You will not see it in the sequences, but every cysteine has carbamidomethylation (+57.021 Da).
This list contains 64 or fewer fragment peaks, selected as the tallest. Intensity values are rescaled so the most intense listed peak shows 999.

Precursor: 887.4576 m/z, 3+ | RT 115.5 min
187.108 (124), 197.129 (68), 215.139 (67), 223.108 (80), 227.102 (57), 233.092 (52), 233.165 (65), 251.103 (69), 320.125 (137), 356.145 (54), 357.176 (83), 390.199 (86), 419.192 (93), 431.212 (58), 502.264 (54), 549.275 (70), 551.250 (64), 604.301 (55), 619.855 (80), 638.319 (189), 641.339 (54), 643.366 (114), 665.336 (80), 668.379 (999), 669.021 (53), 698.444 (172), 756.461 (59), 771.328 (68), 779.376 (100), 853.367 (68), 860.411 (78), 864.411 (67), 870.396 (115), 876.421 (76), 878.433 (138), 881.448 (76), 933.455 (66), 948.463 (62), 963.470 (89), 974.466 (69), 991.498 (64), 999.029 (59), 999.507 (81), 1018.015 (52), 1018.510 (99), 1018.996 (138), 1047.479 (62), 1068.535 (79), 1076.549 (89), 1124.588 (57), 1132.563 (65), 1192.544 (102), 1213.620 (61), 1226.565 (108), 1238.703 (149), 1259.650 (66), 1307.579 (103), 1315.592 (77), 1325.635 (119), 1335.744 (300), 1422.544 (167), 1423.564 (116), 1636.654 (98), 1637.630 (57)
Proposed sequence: QEGPSSQGVQLDVPPQSLDPEVLLK, 90%
Elemental formula: C116H190N30O41
Theoretical neutral mass: 2659.3705 Da
Explained intensity: 37%
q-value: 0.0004
Residues whose order the peaks leave open: Q1-G8, Q10-D12, P15-D19, P20-K25
Fragment matches: 698.444 (y6+), 1238.703 (y11+), 619.855 (y11++), 1335.744 (y12+), 668.379 (y12++), 771.328 (b8+), 870.396 (b9+), 1226.565 (b12+), 1325.635 (b13+), 853.367 (b9-NH3+), 357.176 (int(QLD)), 638.319 (int(PPQSLD))

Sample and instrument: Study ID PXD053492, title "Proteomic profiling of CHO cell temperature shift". The sample is from Cricetulus griseus. Recorded for this sample: strain: CHO-K1 (monoclonal antibody producing); material: cells; medium: SFM-II; treatment: temperature shift to 31 °C. Cleaved with trypsin. Fragmentation was carried out by HCD, with Orbitrap Eclipse as the instrument.